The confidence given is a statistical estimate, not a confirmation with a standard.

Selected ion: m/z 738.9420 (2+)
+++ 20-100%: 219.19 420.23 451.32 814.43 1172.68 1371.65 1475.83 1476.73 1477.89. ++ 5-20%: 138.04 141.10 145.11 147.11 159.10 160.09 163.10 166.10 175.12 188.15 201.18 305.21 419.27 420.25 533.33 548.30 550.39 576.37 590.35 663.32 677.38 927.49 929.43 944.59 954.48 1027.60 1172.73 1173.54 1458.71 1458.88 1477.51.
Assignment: (itraq8)-DIGSHLVK(itraq8), 99%
Modifications: an iTRAQ 8-plex tag on the N-terminus and an iTRAQ 8-plex tag on K8
Intensity explained: 15%
Precursor neutral mass: 1475.869 Da
Order taken from the database: D1-I2
What each peak is: 451.32 [y1]; 533.33 [b2]; 550.39 [y2]; 590.35 [b3]; 677.38 [b4]; 814.43 [b5]; 944.59 [y6]

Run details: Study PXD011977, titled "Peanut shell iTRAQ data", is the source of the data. The sample derives from Arachis hypogaea. Conditions of this sample: run type: fraction series; material: shell; extract: high-pH reversed-phase peptide fraction; itraq channels: mixed treatment conditions. Proteins were digested with trypsin. What were the spectra measured on? TripleTOF 5600.